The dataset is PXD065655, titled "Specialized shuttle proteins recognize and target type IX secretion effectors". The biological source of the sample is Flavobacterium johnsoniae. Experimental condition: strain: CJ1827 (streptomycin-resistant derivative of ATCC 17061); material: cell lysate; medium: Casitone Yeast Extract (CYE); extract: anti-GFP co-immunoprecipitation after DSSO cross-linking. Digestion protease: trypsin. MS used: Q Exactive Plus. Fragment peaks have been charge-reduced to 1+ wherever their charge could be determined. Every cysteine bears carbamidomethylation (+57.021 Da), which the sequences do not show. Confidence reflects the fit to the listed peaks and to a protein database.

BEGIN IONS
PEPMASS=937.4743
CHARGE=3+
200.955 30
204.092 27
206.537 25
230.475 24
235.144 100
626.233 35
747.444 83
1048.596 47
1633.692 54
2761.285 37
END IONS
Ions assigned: y7+ at 747.444; y10+ +TSL at 1048.596; a2+ at 235.144
Candidates:
- VYYTIGNNIYSM[Oxidation]AANATSLPATALFK	0.60
Neutral mass: 2809.401 Da